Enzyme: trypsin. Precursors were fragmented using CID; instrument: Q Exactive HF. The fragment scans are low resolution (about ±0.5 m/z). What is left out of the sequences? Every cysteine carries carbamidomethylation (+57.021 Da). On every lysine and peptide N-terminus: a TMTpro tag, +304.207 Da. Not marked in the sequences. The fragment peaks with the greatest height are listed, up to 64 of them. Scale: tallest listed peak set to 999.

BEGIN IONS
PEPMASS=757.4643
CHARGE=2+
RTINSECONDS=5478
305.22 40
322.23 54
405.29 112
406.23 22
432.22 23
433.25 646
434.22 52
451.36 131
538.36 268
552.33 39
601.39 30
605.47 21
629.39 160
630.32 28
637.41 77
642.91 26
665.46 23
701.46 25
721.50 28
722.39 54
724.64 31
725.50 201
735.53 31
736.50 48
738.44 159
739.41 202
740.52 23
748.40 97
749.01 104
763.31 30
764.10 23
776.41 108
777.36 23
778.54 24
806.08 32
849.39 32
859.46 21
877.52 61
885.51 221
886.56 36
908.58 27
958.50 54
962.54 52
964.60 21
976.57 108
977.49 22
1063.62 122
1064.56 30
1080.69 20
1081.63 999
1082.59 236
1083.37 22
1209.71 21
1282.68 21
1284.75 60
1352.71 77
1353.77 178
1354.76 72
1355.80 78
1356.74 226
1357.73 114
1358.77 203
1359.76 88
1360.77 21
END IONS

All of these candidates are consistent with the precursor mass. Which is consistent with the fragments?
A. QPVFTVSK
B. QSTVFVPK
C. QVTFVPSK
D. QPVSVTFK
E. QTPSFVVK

Result: A, QPVFTVSK. A count of matched b and y ions gives 12 for A, 4 for B, 6 for C, 6 for D and 5 for E.

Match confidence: 0.99
Annotation: a1 at 405.29 | b1 at 433.25 | y1 at 451.36 | y2 at 538.36 | a3 at 601.39 | b3 at 629.39 | b3 isotope at 630.32 | y3 at 637.41 | y4-NH3 at 721.50 | y4 at 738.44 | parent-H2O^2 at 748.40 | b4 at 776.41 | b4 isotope at 777.36 | b5-H2O at 859.46 | b5 at 877.52 | y5 at 885.51 | y5 isotope at 886.56 | b6-H2O at 958.50 | b6 at 976.57 | b6 isotope at 977.49 | b7 at 1063.62 | y7 at 1081.63 | y7 isotope at 1082.59